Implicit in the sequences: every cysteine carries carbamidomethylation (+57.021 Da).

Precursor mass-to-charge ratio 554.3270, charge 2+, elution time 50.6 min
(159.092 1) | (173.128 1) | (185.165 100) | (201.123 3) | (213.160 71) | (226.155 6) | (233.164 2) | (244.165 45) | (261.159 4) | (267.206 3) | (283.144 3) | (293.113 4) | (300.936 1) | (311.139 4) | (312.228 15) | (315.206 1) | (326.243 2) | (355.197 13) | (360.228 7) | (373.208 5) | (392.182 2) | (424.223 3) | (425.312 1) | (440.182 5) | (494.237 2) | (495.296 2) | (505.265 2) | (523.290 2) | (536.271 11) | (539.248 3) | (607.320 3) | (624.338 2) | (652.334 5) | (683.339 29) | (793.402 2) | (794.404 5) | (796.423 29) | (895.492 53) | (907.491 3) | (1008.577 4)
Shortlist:
1. VIVLFYEPK - very strong
PTMs: none | Chemical formula: C56H86N10O13 | Precursor mass error: +1.7 ppm | Intensity explained: 91% | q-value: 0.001
Annotation: 185.165 a2 | 213.160 b2 | 226.155 y2-H2O | 233.164 int. LF-CO | 244.165 y2 | 261.159 int. LF | 283.144 int. FY-CO | 293.113 int. YE | 311.139 int. FY | 312.228 b3 | 326.243 int. IVL | 355.197 y3-H2O | 360.228 int. VLF | 373.208 y3 | 424.223 int. LFY | 425.312 b4 | 440.182 int. FYE | 523.290 int. VLFY | 536.271 y4 | 683.339 y5 | 796.423 y6 | 895.492 y7 | 1008.577 y8

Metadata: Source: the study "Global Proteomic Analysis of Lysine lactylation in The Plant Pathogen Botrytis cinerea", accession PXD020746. Sample conditions: organism: Botrytis cinerea; strain: B05.10; material: mycelium; genotype: wild type; medium: YEPD; extract: anti-lactyllysine enriched tryptic peptides. Digestion enzyme: trypsin. Fragmentation was carried out by HCD, with Q Exactive HF as the instrument.